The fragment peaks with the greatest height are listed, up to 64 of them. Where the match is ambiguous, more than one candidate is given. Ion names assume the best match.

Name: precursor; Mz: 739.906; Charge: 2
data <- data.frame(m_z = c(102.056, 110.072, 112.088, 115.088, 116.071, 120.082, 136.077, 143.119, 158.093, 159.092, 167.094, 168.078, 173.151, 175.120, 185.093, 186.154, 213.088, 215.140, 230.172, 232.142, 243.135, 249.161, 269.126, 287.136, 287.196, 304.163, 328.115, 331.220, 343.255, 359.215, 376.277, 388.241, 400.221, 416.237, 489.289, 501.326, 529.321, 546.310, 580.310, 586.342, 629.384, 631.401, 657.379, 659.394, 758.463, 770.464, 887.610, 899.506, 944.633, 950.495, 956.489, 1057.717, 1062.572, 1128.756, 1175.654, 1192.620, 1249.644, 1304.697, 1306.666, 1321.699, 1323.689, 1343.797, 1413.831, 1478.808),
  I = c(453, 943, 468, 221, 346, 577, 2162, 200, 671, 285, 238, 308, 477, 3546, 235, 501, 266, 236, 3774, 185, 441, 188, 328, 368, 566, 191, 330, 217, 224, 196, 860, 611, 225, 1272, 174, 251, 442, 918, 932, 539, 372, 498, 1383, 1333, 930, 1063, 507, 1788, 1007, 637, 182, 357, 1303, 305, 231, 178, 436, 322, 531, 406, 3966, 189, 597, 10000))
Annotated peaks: precursor (1478.808) | cleaved tag (230.172) | y1 (175.120) | imm. Y (136.077) | b7 (899.506) | b5 (657.379) | b8 (1062.572) | b2 (416.237) | b6 (770.464) | y4 (580.310) | y1-NH3 (158.093) | y8 (950.495) | a2 (388.241) | b1 (287.196) | b4 (586.342) | imm. R-NH3 (112.088) | imm. E (102.056) | b3 (529.321) | a5 (629.384) | y2-NH3 (287.136) | b10 (1304.697) | a3 (501.326) | b9 (1175.654) | y3-NH3 (400.221) | y2 (304.163) | y10 (1192.620)
Leading candidate: (tmt)-GEIGALEYLER (confidence 99%)
Modified residues: a TMT 6/10/11-plex tag on the N-terminus
Chemical formula: C63[13C]4H108N15[15N]O21
Backbone bonds with an ion: 10 of 10
From protein: 5-methyltetrahydropteroyltriglutamate--homocysteine methyltransferase (metE, Q0K0V6)
Protein positions: 451-461
Neutral mass: 1477.797 Da
Stretches of unproven order: none

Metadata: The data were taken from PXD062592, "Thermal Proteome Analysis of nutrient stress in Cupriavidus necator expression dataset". The biological material was derived from Cupriavidus necator H16. Recorded for this sample: strain: H16; material: cells. Digestion enzyme: trypsin. Which instrument? Q Exactive. Processing: isotope clusters collapsed and converted to charge 1; other peaks left as measured.